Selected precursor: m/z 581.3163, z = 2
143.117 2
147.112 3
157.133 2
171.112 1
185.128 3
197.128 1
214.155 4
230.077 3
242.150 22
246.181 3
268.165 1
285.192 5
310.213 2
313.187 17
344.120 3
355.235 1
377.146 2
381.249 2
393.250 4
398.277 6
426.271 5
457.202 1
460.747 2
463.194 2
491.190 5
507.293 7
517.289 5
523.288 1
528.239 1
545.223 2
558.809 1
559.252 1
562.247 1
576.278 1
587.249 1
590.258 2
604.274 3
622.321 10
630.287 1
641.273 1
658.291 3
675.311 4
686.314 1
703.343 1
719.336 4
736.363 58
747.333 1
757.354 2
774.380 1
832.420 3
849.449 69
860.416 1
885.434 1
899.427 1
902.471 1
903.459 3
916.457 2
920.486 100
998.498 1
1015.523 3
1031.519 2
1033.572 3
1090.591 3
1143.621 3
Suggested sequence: AGIALNDNFVK
Probability: 99%
Modifications: none; Error: -0.8 ppm; Matched intensity: 89%; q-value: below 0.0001; Observed mass: 1160.618 Da; Stretches of unproven order: none
Ions assigned: 147.112 (y1) | 246.181 (y2) | 393.250 (y3) | 507.293 (y4) | 622.321 (y5) | 736.363 (y6) | 849.449 (y7) | 920.486 (y8) | 460.747 (y8^2+) | 1033.572 (y9) | 517.289 (y9^2+) | 1090.591 (y10) | 242.150 (b3) | 313.187 (b4) | 426.271 (b5) | 916.457 (b9) | 1015.523 (b10) | 719.336 (y6-17) | 832.420 (y7-17) | 902.471 (y8-18) | 903.459 (y8-17) | 523.288 (b6-17) | 899.427 (b9-17) | 998.498 (b10-17) | 214.155 (a3) | 285.192 (a4) | 398.277 (a5) | 143.117 (int(GI-28)) | 157.133 (int(IA-28)) | 171.112 (int(GI)) | 185.128 (int(IA)) | 230.077 (int(ND)) | 344.120 (int(NDN)) | 355.235 (int(GIAL)) | 377.146 (int(DNF)) | 457.202 (int(LNDN)) | 491.190 (int(NDNF))

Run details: Taxonomy: Sus scrofa domesticus. Sample details: material: spermatozoa. The sample was digested using trypsin. The experiment used TripleTOF 5600 as its mass spectrometer.